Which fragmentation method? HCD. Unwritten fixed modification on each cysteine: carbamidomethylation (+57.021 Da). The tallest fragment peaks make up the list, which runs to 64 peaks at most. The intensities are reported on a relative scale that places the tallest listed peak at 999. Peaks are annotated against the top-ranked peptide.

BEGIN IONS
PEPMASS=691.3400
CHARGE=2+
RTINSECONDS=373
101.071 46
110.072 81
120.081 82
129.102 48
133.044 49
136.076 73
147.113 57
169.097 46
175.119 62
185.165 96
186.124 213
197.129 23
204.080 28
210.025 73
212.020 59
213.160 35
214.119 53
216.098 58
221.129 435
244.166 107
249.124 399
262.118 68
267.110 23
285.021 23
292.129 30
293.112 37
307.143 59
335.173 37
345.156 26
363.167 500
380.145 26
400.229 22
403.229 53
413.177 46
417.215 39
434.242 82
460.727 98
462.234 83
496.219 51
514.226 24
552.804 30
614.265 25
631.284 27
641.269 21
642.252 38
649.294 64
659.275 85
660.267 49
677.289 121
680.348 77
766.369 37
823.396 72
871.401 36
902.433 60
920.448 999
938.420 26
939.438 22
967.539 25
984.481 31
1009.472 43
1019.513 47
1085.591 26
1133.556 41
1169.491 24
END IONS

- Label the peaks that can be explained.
  120.081 → immonium F
129.102 → y1-H2O
136.076 → immonium Y
147.113 → y1
186.124 → internal-NV-CO
197.129 → internal-VP
214.119 → internal-NV
216.098 → internal-NT
221.129 → a2
244.166 → y2
249.124 → b2
262.118 → internal-FN
335.173 → a3
345.156 → b3-H2O
363.167 → b3
413.177 → internal-PGSGN
434.242 → a4
460.727 → y9 2+
462.234 → b4
514.226 → internal-PGSGNT
766.369 → y7
823.396 → y8
902.433 → y9-H2O
920.448 → y9
1019.513 → y10
1133.556 → y11

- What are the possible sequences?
  TFNVPGSGNTYPK (firm)

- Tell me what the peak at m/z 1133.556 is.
  The identity of the m/z 1133.556 peak is y11: the last 11 residues (NVPGSGNTYPK), charge 1+.

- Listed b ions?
  b2, b3 and b4.

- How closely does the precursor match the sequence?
  m/z calculated: 691.3410. Resulting error: -1.4 ppm.

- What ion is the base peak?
  For m/z 920.448, the assignment is y9: the last 9 residues (PGSGNTYPK), charge 1+.